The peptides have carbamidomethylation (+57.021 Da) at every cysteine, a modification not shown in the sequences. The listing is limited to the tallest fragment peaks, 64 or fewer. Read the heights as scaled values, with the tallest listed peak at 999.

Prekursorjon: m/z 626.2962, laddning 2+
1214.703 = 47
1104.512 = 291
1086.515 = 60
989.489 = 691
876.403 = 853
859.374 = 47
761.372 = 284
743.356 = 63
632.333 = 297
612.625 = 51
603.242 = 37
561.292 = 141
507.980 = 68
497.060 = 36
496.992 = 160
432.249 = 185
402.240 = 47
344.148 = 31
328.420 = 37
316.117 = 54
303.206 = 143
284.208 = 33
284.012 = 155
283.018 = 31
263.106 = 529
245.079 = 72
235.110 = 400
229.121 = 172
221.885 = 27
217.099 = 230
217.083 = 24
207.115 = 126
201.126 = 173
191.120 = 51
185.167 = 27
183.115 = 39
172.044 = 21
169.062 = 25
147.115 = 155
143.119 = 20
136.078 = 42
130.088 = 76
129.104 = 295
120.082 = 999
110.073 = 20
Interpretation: FDIDEAEEGVK
Conf.: high
Elemental formula: C54H82N12O22 | Error: +8.9 ppm | Matched intensity: 81% | Protein's organism: Homo sapiens | Measured neutral mass: 1250.578 Da | Order taken from the database: G9-V10
Explained peaks:
| m/z | ion |
|---|---|
| 120.082 | imm. F |
| 129.104 | y1-H2O |
| 130.088 | y1-NH3 |
| 147.115 | y1 |
| 201.126 | internal DI-CO |
| 217.083 | internal DE-CO |
| 229.121 | internal DI |
| 235.110 | a2 |
| 245.079 | internal DE |
| 263.106 | b2 |
| 303.206 | y3 |
| 316.117 | internal DEA |
| 344.148 | internal DID |
| 432.249 | y4 |
| 561.292 | y5 |
| 632.333 | y6 |
| 761.372 | y7 |
| 859.374 | y8-NH3 |
| 876.403 | y8 |
| 989.489 | y9 |
| 1086.515 | y10-H2O |
| 1104.512 | y10 |

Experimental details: The origin of the sample is Homo sapiens. Fragmented by HCD.